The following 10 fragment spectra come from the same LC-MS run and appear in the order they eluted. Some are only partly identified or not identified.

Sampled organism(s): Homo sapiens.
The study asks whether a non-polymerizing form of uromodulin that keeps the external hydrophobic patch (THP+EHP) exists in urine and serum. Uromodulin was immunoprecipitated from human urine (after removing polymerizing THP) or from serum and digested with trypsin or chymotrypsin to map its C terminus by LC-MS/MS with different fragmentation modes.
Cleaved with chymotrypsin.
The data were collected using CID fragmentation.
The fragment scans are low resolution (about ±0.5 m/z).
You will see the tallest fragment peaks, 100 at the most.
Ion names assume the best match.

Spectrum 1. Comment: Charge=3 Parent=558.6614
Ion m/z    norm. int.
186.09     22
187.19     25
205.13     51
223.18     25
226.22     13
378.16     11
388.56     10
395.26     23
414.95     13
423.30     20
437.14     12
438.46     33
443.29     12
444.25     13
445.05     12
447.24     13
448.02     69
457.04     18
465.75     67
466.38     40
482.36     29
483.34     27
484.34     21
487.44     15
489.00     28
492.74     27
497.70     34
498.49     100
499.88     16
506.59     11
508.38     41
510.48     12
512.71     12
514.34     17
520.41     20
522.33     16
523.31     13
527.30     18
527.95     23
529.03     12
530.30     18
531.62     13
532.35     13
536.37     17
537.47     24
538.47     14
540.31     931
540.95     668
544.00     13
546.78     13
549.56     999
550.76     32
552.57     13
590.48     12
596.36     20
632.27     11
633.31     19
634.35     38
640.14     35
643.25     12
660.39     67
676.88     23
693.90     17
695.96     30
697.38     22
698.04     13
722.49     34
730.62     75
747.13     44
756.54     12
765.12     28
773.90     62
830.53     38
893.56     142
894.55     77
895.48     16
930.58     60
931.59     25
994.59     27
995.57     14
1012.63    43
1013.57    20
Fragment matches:
  549.56 b10²⁺
  540.31 b10-H2O²⁺
  498.49 b14³⁺
  730.62 y13²⁺
  747.13 b14²⁺
  508.38 y9²⁺
  187.19 a2
  697.38 b13²⁺
First choice: TISKTKGRPKAPQVY (99%)
Intensity explained: 47%

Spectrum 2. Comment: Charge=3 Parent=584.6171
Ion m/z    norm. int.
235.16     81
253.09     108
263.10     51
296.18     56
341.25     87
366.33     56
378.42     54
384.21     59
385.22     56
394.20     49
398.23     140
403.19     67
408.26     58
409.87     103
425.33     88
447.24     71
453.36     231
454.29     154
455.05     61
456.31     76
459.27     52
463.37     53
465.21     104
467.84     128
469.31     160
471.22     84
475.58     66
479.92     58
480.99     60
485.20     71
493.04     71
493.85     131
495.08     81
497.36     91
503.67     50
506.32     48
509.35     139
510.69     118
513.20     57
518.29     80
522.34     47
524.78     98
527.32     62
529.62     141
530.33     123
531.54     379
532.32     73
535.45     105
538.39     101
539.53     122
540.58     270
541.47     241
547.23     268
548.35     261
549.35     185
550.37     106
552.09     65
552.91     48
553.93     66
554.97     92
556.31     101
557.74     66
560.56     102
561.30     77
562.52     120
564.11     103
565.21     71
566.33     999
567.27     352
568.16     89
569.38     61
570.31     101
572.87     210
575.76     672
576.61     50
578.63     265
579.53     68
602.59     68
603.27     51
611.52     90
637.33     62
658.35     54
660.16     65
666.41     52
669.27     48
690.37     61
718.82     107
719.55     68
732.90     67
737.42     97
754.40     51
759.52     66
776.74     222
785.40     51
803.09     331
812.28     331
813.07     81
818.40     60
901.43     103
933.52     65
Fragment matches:
  531.54 b8²⁺ or b4
  547.23 y8²⁺
  398.23 b3-H2O
  530.33 y4
  409.87 y6²⁺
  611.52 y9²⁺
  732.90 y11²⁺
  933.52 y7
  690.37 y5
  818.40 y6
First choice: RMKDQC[+57.0215]DKC[+57.0215]REIL (90%)
Intensity explained: 11% | Protein: Clusterin (CLU, P10909) | Protein positions: 297-309

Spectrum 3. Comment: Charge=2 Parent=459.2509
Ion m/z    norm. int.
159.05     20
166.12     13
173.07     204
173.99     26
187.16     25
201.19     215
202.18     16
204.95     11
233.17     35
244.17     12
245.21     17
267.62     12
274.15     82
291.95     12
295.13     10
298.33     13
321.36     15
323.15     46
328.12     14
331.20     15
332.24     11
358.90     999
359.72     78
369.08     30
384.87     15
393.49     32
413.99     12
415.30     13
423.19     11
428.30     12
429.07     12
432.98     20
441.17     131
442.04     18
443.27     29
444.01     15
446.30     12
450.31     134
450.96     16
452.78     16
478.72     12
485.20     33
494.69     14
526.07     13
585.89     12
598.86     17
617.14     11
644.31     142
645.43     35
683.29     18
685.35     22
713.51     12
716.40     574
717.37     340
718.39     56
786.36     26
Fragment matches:
  644.31 y7
  450.31 p-H2O²⁺
  274.15 b3
  233.17 y2
  645.43 y7 isotope
  485.20 b6
  786.36 b9
  187.16 b2
  685.35 b8
  159.05 a2
First choice: SVSPGGTVTL (90%)
Intensity explained: 15% | Protein: Immunoglobulin lambda variable 8-61 (IGLV8-61, A0A075B6I0) | Protein positions: 35-44

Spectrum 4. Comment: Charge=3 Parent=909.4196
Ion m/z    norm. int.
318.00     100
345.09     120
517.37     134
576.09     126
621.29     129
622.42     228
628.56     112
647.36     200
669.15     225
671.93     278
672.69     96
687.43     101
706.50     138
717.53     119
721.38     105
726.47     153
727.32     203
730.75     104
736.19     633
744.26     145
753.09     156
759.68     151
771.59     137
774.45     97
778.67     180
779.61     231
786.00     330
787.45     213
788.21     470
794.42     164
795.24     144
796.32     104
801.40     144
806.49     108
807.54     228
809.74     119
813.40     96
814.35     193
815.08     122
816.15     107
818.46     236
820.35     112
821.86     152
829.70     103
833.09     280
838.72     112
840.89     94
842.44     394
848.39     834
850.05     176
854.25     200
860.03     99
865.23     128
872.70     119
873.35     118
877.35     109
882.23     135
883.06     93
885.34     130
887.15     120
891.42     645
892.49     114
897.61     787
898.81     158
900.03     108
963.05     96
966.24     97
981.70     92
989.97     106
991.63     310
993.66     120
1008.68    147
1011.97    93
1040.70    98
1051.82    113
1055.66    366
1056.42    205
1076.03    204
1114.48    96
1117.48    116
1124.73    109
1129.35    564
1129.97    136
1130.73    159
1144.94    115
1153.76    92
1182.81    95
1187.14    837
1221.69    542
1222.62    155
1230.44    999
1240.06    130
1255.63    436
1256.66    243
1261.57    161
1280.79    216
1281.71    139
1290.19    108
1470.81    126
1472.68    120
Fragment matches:
  1230.44 b21²⁺
  736.19 b13²⁺
  1129.35 b19²⁺
  1255.63 y10
  842.44 y14²⁺
  1055.66 b18²⁺
  991.63 b17²⁺
  671.93 b12²⁺
  1256.66 y10 isotope
  1280.79 b22²⁺ or y22-H2O²⁺
  744.26 y6
  1240.06 y21²⁺
  621.29 b11²⁺
  1470.81 b13
  873.35 y7
  1182.81 y20²⁺
First choice: FVDDVEVHTAQTQPREEQFN[+0.9840]STF selected as M+1 (75%) or FVDDVEVHTAQTQPREEQ[+0.9840]FNSTF selected as M+1 (10%)

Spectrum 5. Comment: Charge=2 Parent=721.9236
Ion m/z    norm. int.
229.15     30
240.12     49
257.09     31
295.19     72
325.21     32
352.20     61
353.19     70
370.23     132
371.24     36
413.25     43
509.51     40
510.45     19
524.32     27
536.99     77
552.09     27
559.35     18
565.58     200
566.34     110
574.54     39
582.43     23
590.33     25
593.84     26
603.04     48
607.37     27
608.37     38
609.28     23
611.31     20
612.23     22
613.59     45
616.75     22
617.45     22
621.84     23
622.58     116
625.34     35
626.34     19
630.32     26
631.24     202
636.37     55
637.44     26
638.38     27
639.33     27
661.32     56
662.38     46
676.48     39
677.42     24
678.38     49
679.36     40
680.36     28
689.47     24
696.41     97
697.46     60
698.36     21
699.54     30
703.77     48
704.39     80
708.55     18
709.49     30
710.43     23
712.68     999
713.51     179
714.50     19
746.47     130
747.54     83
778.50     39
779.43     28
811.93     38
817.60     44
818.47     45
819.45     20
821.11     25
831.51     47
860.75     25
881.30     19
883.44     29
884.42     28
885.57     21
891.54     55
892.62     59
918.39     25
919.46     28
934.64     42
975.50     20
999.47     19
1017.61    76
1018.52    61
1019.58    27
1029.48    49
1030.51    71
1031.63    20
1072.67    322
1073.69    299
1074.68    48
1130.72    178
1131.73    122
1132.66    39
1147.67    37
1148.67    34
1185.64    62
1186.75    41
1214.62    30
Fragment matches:
  712.68 p-H2O²⁺
  1072.67 y10
  631.24 b12²⁺
  565.58 b11-H2O²⁺
  1130.72 b11-NH3
  370.23 b3
  746.47 y6
  1131.73 b11-NH3 isotope
  696.41 b7
  1017.61 b10-NH3
  295.19 y2
  353.19 b3-NH3
  1018.52 b10-NH3 isotope
  352.20 b3-H2O
  240.12 b2-NH3
  678.38 b7-H2O
  817.60 y7
  608.37 b6-NH3
  1147.67 b11
  371.24 b3 isotope
  625.34 b6
  1148.67 b11 isotope
  257.09 b2
  229.15 a2
  607.37 b6-H2O
  524.32 b5
First choice: QQLPGTAPKLLIY selected as M+1 (99%)
Intensity explained: 50%

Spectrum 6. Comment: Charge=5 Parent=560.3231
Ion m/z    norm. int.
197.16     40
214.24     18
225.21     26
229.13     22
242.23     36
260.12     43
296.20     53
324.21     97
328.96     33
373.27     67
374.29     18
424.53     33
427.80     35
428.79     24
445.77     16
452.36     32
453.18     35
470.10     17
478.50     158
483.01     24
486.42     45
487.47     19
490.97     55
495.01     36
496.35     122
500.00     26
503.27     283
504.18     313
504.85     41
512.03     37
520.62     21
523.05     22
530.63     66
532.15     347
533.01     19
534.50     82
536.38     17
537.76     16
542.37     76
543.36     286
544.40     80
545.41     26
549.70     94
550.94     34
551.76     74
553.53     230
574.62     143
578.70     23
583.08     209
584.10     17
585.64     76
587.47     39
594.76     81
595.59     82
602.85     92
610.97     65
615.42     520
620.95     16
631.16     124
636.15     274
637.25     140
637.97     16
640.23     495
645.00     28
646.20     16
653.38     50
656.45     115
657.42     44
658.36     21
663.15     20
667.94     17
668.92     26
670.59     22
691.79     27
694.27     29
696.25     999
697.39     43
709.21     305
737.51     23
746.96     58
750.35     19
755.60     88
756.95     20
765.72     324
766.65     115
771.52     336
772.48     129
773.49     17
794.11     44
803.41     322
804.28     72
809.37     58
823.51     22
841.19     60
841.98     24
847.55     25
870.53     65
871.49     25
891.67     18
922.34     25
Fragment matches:
  696.25 y18³⁺
  771.52 y7
  504.18 y13³⁺
  543.36 y5
  583.08 b5
  772.48 y7 isotope
  656.45 y6
  324.21 b3-NH3
  755.60 y13²⁺
  544.40 y5 isotope
  373.27 y3
  870.53 y8
  486.42 y4
  657.42 y6 isotope
  260.12 y2
  871.49 y8 isotope
  487.47 y4 isotope
  374.29 y3 isotope
  584.10 b5 isotope
First choice: QLVEIEKVVLHPNYHQVDIGLIKL (90%)
Intensity explained: 32%

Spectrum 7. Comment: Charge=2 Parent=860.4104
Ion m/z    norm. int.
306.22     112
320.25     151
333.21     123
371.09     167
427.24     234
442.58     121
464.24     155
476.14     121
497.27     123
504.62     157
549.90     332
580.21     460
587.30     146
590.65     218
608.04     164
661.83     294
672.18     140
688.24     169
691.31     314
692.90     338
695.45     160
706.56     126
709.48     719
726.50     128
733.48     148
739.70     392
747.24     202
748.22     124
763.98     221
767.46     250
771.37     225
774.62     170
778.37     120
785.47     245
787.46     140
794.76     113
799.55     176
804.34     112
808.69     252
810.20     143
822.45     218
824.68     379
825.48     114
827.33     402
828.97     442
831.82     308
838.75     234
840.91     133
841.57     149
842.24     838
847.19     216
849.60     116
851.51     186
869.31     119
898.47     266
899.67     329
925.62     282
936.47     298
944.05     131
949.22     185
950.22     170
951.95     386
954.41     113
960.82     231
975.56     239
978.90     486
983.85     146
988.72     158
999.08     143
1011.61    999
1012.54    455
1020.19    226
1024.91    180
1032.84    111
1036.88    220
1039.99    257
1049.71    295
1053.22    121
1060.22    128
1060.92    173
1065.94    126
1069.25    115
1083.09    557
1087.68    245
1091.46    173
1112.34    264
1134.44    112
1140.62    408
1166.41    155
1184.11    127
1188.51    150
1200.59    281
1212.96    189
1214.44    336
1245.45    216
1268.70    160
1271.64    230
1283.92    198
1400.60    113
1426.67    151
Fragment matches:
  1011.61 b9
  580.21 y4
  1012.54 b9 isotope
  1140.62 b10
  898.47 b8
  767.46 b7-H2O
  785.47 b7
  1271.64 b11
  822.45 y6
  851.51 p-H2O²⁺
  320.25 y2
  672.18 b6
  804.34 y6-H2O
First choice: RMGPTELLIEMEDW (98%)
Intensity explained: 18% | Protein: Fibrinogen beta chain (FGB, P02675) | Protein positions: 334-347

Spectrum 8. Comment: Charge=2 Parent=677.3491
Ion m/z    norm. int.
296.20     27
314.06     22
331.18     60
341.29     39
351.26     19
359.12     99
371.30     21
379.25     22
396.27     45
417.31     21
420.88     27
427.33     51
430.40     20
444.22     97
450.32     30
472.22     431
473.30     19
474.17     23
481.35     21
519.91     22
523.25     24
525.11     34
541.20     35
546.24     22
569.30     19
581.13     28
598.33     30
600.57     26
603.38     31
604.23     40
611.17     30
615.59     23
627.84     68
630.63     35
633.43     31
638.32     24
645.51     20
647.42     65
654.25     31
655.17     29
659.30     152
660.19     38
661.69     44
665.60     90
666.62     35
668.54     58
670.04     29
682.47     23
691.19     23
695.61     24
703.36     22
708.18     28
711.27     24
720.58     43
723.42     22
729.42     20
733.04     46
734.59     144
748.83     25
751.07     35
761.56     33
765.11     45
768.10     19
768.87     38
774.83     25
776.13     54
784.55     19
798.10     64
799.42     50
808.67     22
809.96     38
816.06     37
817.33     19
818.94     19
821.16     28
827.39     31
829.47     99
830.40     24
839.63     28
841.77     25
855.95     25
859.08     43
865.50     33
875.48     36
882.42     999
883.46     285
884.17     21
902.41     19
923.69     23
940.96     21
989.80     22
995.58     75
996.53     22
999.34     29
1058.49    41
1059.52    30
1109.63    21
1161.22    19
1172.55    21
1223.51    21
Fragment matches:
  882.42 y8
  472.22 b5
  883.46 y8 isotope
  829.47 b8
  359.12 b4
  444.22 a5
  995.58 y9
  331.18 a4
  1058.49 b11
  525.11 y5
  654.25 y6-H2O
  1059.52 b11 isotope
  296.20 y2
  830.40 b8 isotope
  682.47 b7
  996.53 y9 isotope
  1172.55 b12
  569.30 b6
  473.30 b5 isotope
First choice: MGGIIPIFGTANY (99%)
Intensity explained: 47%

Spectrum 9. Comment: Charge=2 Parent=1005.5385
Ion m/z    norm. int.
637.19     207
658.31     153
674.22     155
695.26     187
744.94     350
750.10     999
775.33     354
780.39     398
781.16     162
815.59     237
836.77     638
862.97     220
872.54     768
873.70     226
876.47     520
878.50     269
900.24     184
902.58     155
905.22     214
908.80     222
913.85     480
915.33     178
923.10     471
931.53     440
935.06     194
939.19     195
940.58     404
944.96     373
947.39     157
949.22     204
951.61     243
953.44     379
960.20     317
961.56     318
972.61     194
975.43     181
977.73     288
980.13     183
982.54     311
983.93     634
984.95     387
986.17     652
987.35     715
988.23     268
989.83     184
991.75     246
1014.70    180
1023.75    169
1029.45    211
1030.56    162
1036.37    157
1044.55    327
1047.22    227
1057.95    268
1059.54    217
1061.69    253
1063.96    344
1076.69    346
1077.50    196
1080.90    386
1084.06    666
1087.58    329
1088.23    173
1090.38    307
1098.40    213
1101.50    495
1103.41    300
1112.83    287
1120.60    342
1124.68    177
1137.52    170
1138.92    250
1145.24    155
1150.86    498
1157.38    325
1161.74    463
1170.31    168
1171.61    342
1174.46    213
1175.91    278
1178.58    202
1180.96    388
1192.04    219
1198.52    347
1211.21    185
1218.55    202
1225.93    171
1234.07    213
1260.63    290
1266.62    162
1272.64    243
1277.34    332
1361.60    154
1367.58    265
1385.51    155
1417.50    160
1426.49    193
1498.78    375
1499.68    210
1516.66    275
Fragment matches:
  750.10 y14²⁺ or y7
  1161.74 b11
  953.44 b9
  1498.78 y14
  1090.38 b10
  1260.63 b12
  1499.68 y14 isotope
First choice: APLN[+0.9840]DSRVVHAVEVALATF (80%)

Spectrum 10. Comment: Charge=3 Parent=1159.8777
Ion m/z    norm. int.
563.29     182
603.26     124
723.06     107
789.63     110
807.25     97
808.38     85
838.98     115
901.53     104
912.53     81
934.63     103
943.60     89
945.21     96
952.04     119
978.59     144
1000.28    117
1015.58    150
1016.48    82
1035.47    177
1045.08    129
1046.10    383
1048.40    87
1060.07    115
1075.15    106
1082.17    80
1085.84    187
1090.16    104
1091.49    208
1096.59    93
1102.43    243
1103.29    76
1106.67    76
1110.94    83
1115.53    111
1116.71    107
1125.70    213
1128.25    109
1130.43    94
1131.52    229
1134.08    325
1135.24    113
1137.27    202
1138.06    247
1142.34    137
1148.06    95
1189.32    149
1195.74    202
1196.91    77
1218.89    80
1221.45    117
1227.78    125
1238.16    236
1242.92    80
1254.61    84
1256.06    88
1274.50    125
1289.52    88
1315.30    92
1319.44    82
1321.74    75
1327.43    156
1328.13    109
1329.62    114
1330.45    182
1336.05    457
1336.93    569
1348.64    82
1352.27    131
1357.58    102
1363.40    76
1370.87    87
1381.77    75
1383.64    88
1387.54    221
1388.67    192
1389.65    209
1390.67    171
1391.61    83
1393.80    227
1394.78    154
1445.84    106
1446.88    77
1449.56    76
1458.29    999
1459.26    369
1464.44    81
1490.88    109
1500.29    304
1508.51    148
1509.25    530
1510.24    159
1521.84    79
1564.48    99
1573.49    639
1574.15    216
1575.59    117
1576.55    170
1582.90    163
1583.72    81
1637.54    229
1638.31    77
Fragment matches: none
First choice: no confident match